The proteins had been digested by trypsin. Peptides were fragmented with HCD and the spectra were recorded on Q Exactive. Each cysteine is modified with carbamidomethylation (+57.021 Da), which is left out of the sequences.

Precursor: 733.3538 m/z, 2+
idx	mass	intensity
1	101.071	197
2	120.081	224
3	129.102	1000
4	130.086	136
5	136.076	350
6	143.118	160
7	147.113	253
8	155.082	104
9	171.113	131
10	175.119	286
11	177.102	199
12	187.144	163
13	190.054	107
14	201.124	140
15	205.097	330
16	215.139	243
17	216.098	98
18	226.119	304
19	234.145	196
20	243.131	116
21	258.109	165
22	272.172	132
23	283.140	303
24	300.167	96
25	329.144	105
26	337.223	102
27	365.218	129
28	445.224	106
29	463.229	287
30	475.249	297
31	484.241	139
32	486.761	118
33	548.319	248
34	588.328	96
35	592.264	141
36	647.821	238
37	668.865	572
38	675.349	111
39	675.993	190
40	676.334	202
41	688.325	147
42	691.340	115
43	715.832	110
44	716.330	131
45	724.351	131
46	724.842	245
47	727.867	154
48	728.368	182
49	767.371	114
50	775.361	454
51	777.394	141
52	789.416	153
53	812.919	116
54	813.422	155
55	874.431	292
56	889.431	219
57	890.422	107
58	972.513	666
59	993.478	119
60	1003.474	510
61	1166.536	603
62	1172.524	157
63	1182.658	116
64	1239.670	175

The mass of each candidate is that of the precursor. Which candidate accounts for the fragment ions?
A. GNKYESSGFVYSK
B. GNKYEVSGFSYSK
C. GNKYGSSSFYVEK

Chosen: B (GNKYEVSGFSYSK).

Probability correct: 0.99
Peak identities: 120.08 (F immonium) | 129.10 (y1-H2O) | 130.09 (y1-NH3) | 136.08 (Y immonium) | 147.11 (y1) | 234.15 (y2) | 272.17 (a3) | 283.14 (b3-NH3) | 300.17 (b3) | 445.22 (b4-H2O) | 463.23 (b4) | 484.24 (y4) | 647.82 (y11(2+)) | 688.33 (y6) | 691.34 (b6) | 724.35 (parent-H2O(2+)) | 724.84 (parent-NH3(2+)) | 775.36 (y7) | 874.43 (y8) | 1003.47 (y9) | 1166.54 (y10)